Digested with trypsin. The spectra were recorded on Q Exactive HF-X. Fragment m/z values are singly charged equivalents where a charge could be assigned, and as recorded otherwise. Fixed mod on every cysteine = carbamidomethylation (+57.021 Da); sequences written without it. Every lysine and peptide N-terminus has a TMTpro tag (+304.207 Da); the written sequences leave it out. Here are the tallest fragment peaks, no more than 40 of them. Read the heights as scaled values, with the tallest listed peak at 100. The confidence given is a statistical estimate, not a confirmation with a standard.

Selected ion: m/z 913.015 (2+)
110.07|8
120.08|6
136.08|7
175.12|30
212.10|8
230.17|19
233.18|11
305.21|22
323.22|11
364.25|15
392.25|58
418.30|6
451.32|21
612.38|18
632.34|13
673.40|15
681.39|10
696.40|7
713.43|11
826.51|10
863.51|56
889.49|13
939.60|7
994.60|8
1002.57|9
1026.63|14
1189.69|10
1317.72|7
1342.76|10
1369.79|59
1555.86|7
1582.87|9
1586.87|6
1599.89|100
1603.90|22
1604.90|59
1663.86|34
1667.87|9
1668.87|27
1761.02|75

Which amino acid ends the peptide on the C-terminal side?
Arginine, written R.

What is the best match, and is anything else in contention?
1. SPM(ox)YSIITPNILR (90%)
2. SP(ox)MYSIITPNILR (5%)
The site of the modification is ambiguous.

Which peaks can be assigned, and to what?
136.08	immonium Y
175.12	y1+
305.21	intact tag
364.25	a1+
392.25	b1+
612.38	y5+
696.40	y6-NH3+
713.43	y6+
826.51	y7+
939.60	y8+
1026.63	y9+
1189.69	y10+
1369.79	y12-CH4SO+

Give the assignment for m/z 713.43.
The ion observed at m/z 713.43 is y6+. It represents the last 6 residues (TPNILR), charge 1+.

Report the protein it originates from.
Complement C3 (C3, P01024), residues 23 to 35.